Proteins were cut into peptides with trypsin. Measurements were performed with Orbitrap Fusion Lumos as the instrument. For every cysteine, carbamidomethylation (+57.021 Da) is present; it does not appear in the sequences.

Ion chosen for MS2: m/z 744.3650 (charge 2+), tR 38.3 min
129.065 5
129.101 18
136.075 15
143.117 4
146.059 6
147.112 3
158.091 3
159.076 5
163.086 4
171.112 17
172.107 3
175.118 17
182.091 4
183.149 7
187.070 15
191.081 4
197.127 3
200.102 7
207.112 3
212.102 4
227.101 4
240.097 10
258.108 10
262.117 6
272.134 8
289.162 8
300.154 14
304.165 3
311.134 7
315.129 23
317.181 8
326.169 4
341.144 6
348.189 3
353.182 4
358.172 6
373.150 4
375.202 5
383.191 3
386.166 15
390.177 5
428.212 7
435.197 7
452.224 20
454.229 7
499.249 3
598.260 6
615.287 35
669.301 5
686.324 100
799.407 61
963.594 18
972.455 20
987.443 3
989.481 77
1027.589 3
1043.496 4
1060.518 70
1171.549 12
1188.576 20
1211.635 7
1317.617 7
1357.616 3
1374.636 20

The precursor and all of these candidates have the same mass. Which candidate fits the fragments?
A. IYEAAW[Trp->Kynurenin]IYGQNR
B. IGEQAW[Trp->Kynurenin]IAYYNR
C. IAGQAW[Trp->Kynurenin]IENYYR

IGEQAW[Trp->Kynurenin]IAYYNR (B). A count of matched b and y ions gives 3 for A, 15 for B and 3 for C.

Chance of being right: 0.90
Annotated peaks:
y1: 175.118
y2: 289.162
y3: 452.224
y4: 615.287
y5: 686.324
y6: 799.407
y7: 989.481
y8: 1060.518
y9: 1188.576
y10: 1317.617
y11: 1374.636
b2: 171.112
b3: 300.154
b4: 428.212
b5: 499.249
y1-NH3: 158.091
y2-NH3: 272.134
y3-NH3: 435.197
y4-NH3: 598.260
y5-NH3: 669.301
y7-NH3: 972.455
y8-NH3: 1043.496
y9-NH3: 1171.549
y11-NH3: 1357.616
a2: 143.117
GE-CO internal: 159.076
QA-CO internal: 172.107
GE internal: 187.070
QA internal: 200.102
EQ-H2O internal: 240.097
EQ internal: 258.108
AW[Trp->Kynurenin] internal: 262.117
W[Trp->Kynurenin]I internal: 304.165
GEQ internal: 315.129
IAY internal: 348.189
AW[Trp->Kynurenin]I internal: 375.202
GEQA internal: 386.166
QAW[Trp->Kynurenin] internal: 390.177
Imm-Y: 136.075